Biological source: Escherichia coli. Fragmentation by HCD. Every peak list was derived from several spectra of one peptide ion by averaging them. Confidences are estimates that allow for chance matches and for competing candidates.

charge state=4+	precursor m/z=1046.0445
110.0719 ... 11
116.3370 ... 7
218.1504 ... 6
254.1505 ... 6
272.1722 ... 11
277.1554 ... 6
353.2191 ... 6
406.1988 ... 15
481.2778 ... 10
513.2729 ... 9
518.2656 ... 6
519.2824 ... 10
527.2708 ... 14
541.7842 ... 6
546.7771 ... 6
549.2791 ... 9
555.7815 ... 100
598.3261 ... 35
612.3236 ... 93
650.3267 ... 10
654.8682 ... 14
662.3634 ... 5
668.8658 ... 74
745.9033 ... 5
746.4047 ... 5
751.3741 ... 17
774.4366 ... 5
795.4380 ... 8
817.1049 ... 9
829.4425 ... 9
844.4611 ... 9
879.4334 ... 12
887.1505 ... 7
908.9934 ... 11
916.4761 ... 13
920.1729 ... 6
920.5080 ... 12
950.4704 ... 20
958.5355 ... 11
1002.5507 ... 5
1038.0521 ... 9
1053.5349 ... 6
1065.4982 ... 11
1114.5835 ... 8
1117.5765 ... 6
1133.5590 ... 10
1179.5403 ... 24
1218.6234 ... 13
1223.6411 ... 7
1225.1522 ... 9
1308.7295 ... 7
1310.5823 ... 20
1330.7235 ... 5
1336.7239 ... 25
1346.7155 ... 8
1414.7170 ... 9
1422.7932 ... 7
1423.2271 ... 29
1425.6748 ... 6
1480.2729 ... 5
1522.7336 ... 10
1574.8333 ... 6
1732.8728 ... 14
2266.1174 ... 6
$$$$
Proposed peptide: TTDRELLSHGLLPGVVQVPHNGQPIVLMNDAQTTGGYPR
Certainty: high
Modified residues: none; Chemical formula: C182H294N54O57S; Theoretical neutral mass: 4180.1488 Da; Intensity explained: 77%; Bond coverage: 22 of 38; Protein: 5-oxoprolinase subunit C (pxpC, P75745)
Identified fragments:
imm. H 110.0719
internal-PGV 254.1505
y2 272.1722
internal-PGVV 353.2191
internal-PGVVQ 481.2778
b9-H2O++ 518.2656
b9++ 527.2708
b10-H2O++ 546.7771
y5 549.2791
b10++ 555.7815
b11++ 612.3236
y6 650.3267
b12++ 668.8658
b14++ 745.9033
b14++ iso1 746.4047
y7 751.3741
b15++ 795.4380
b23+++ 817.1049
b7 829.4425
y8 879.4334
b25+++ 887.1505
b17++ 908.9934
b8 916.4761
b26+++ 920.1729
b26+++ iso1 920.5080
y9 950.4704
b18++ 958.5355
b9 1053.5349
y10 1065.4982
y21++ 1133.5590
y11 1179.5403
b11 1223.6411
b23++ 1225.1522
a12 1308.7295
y12 1310.5823
b12 1336.7239
y27-NH3++ 1414.7170
y27++ 1423.2271
y14 1522.7336
y16 1732.8728
y21 2266.1174